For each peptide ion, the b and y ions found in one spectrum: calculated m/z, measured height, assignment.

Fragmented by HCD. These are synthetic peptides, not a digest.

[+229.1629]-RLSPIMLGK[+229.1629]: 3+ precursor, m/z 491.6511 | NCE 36
Mz 193.639 Int 7 "b_1++"
Mz 250.181 Int 2 "b_2++"
Mz 273.694 Int 3 "y_3++"
Mz 293.697 Int 12 "b_3++"
Mz 342.224 Int 12 "b_4++"
Mz 376.276 Int 21 "y_1+"
Mz 386.271 Int 4 "b_1+"
Mz 398.766 Int 41 "b_5++"
Mz 433.297 Int 100 "y_2+"
Mz 464.286 Int 40 "b_6++"
Mz 499.355 Int 1 "b_2+"
Mz 520.828 Int 10 "b_7++"
Mz 544.341 Int 3 "y_8++"
Mz 546.381 Int 63 "y_3+"
Mz 549.339 Int 3 "b_8++"
Mz 586.387 Int 4 "b_3+"
Mz 677.422 Int 44 "y_4+"
Mz 683.440 Int 4 "b_4+"
Mz 790.506 Int 4 "y_5+"
Mz 796.524 Int 19 "b_5+"
Mz 887.559 Int 5 "y_6+"
Mz 927.565 Int 16 "b_6+"
Mz 974.591 Int 1 "y_7+"
Mz 1040.649 Int 2 "b_7+"
Mz 1097.670 Int 2 "b_8+"

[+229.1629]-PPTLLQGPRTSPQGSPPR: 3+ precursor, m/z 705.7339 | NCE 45
Mz 175.119 Int 100 "y_1+"
Mz 272.172 Int 23 "y_2+"
Mz 327.223 Int 6 "b_1+"
Mz 369.224 Int 46 "y_3+"
Mz 456.257 Int 8 "y_4+"
Mz 513.278 Int 18 "y_5+"
Mz 525.323 Int 53 "b_3+"
Mz 638.407 Int 73 "b_4+"
Mz 689.406 Int 16 "b_11++"
Mz 738.389 Int 45 "y_7+"
Mz 739.397 Int 14 "y_14++"
Mz 751.492 Int 29 "b_5+"
Mz 825.421 Int 22 "y_8+"
Mz 830.473 Int 8 "b_14++"
Mz 879.550 Int 19 "b_6+"
Mz 894.989 Int 10 "y_17++"
Mz 926.469 Int 29 "y_9+"
Mz 936.572 Int 11 "b_7+"

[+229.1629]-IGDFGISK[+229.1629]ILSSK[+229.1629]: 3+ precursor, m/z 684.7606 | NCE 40
Mz 343.254 Int 35 "b_1+"
Mz 376.276 Int 26 "y_1+"
Mz 400.276 Int 11 "b_2+"
Mz 463.308 Int 28 "y_2+"
Mz 515.303 Int 100 "b_3+"
Mz 550.340 Int 56 "y_3+"
Mz 567.387 Int 9 "y_6++"
Mz 610.903 Int 22 "y_7++"
Mz 638.887 Int 47 "b_8++"
Mz 662.371 Int 11 "b_4+"
Mz 663.424 Int 57 "y_4+"
Mz 667.445 Int 5 "y_8++"
Mz 695.429 Int 28 "b_9++"
Mz 695.955 Int 24 "y_9++"
Mz 719.393 Int 29 "b_5+"
Mz 751.971 Int 19 "b_10++"
Mz 769.490 Int 47 "y_10++"
Mz 776.508 Int 32 "y_5+"
Mz 795.487 Int 8 "b_11++"
Mz 827.003 Int 7 "y_11++"
Mz 832.477 Int 20 "b_6+"
Mz 839.003 Int 4 "b_12++"
Mz 855.514 Int 35 "y_12++"
Mz 919.509 Int 10 "b_7+"
Mz 1133.766 Int 4 "y_6+"
Mz 1220.798 Int 9 "y_7+"
Mz 1276.767 Int 2 "b_8+"
Mz 1389.851 Int 3 "b_9+"
Mz 1390.903 Int 4 "y_9+"
Mz 1502.935 Int 2 "b_10+"
Mz 1710.020 Int 1 "y_12+"

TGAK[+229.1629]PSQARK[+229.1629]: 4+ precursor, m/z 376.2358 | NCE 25
Mz 159.076 Int 15 "b_2+"
Mz 230.114 Int 6 "b_3+"
Mz 294.189 Int 10 "b_4++"
Mz 305.857 Int 7 "y_6+++"
Mz 366.240 Int 1 "y_4++"
Mz 376.276 Int 48 "y_1+"
Mz 409.756 Int 6 "y_5++"
Mz 424.943 Int 15 "y_7+++"
Mz 448.622 Int 19 "y_8+++"
Mz 458.282 Int 100 "y_6++"
Mz 467.629 Int 30 "y_9+++"
Mz 587.371 Int 2 "b_4+"

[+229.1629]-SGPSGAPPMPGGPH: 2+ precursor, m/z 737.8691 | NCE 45
Mz 156.077 Int 100 "y_1+"
Mz 253.130 Int 43 "y_2+"
Mz 310.151 Int 22 "y_3+"
Mz 317.202 Int 21 "b_1+"
Mz 367.172 Int 26 "y_4+"
Mz 374.224 Int 22 "b_2+"
Mz 464.225 Int 53 "y_5+"
Mz 471.276 Int 2 "b_3+"
Mz 558.308 Int 18 "b_4+"
Mz 595.266 Int 3 "y_6+"
Mz 615.330 Int 70 "b_5+"
Mz 686.367 Int 76 "b_6+"
Mz 692.318 Int 2 "y_7+"
Mz 783.420 Int 8 "b_7+"
Mz 789.371 Int 5 "y_8+"
Mz 1011.513 Int 2 "b_9+"

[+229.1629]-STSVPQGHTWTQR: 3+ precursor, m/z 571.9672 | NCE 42
Mz 175.119 Int 30 "y_1+"
Mz 303.178 Int 5 "y_2+"
Mz 317.202 Int 7 "b_1+"
Mz 404.225 Int 9 "y_3+"
Mz 414.709 Int 3 "y_6++"
Mz 418.250 Int 22 "b_2+"
Mz 505.282 Int 100 "b_3+"
Mz 555.776 Int 2 "y_9++"
Mz 562.799 Int 2 "b_9++"
Mz 590.305 Int 22 "y_4+"
Mz 604.350 Int 69 "b_4+"
Mz 691.352 Int 36 "y_5+"
Mz 699.350 Int 2 "y_12++"
Mz 828.411 Int 10 "y_6+"
Mz 885.433 Int 24 "y_7+"
Mz 1013.491 Int 8 "y_8+"
Mz 1110.544 Int 12 "y_9+"

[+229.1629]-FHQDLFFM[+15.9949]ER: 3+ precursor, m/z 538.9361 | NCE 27
Mz 175.119 Int 3 "y_1+"
Mz 257.652 Int 5 "b_2++"
Mz 299.636 Int 1 "y_4++"
Mz 304.162 Int 2 "y_2+"
Mz 321.682 Int 17 "b_3++"
Mz 373.171 Int 4 "y_5++"
Mz 377.239 Int 5 "b_1+"
Mz 379.195 Int 100 "b_4++"
Mz 435.737 Int 33 "b_5++"
Mz 451.197 Int 5 "y_3+"
Mz 509.271 Int 8 "b_6++"
Mz 514.298 Int 26 "b_2+"
Mz 551.255 Int 2 "y_8++"
Mz 582.806 Int 1 "b_7++"
Mz 598.265 Int 20 "y_4+"
Mz 745.334 Int 20 "y_5+"
Mz 757.383 Int 4 "b_4+"
Mz 858.418 Int 6 "y_6+"
Mz 870.467 Int 2 "b_5+"
Mz 973.445 Int 6 "y_7+"